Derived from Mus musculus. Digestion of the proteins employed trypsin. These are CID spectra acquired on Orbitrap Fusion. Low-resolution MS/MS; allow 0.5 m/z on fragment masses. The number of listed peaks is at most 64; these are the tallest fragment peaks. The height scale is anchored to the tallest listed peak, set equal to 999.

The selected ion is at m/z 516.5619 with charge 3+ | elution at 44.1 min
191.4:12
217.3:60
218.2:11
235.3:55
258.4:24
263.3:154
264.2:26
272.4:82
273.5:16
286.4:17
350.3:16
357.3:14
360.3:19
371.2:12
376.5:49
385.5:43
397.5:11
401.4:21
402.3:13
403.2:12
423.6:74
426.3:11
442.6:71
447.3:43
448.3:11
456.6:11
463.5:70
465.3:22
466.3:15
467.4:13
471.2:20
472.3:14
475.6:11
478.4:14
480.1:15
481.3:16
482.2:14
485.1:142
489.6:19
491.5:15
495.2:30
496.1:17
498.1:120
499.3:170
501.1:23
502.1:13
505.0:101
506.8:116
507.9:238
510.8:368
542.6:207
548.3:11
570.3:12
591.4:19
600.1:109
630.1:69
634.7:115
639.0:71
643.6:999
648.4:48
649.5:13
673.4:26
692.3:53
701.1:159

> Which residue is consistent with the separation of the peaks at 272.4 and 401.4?
For a gap of 129.0, the match is glutamate (E), with residue mass 129.0.

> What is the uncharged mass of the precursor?
1546.664 Da, i.e. (m/z − 1.00728) × 3.

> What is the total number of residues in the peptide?
The peptide is 13 residues long.

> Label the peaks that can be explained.
ion	m/z
y2 +PR	272.4
y3 +E	401.4
y6^2+ +PRD	385.5
y8^2+ +EN	506.8
y9^2+ +A	542.6
y10^2+ +D	600.1
y11^2+ +S	643.6
y12^2+ +D	701.1
b2 +FD	263.3
b4 +SD	465.3
b11^2+	639.0
y4-17	499.3
b9-18^2+	507.9
y11-17^2+ or y11-18^2+	634.7
prec-18^3+	510.8

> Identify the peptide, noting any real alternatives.
FDSDAENPRDEPR
Match confidence: secure